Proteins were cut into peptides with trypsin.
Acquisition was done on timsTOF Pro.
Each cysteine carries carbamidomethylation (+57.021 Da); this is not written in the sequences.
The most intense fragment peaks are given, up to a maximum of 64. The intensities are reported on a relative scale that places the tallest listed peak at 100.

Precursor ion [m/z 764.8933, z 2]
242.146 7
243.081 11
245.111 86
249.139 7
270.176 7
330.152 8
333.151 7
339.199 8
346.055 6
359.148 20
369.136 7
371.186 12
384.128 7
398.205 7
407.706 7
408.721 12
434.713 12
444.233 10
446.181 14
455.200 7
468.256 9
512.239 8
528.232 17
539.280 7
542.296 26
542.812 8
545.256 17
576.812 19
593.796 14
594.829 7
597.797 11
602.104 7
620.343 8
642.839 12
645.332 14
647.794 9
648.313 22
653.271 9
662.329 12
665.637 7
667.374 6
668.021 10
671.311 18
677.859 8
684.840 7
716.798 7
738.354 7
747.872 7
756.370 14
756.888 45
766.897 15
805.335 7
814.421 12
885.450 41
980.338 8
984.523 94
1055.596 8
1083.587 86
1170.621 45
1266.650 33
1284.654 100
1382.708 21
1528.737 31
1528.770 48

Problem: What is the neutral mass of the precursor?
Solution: Subtract 1.00728 from the m/z and multiply the result by 2: 1527.772 Da.

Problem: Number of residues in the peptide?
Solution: Number of residues: 14.

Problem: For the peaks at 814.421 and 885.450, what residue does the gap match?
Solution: A difference of 71.029 is observed; it matches alanine (A), residue mass 71.037.

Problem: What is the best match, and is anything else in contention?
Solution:
1) VRPDAQFAVVSNPE	secure, 99%

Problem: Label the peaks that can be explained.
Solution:
245.11  y(2)
359.15  y(3)
407.71  b(7)++
434.71  b(8)-NH3++
446.18  y(4)
468.26  b(4)
528.23  y(5)-NH3
539.28  b(5)
542.30  b(10)++
545.26  y(5)
576.81  b(11)-H2O++
642.84  b(12)++
756.37  p-NH3++
814.42  b(7)
885.45  b(8)
984.52  b(9)
1055.60  a(10)
1083.59  b(10)
1170.62  b(11)
1266.65  b(12)-H2O
1284.65  b(12)
1528.77  p

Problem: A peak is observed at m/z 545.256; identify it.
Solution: The ion y(5) accounts for m/z 545.256: the last 5 residues (VSNPE), charge 1+.

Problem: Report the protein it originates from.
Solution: UDP-glucose 6-dehydrogenase (CCNA_02465, A0A0H3C9U8), residues 138 to 151.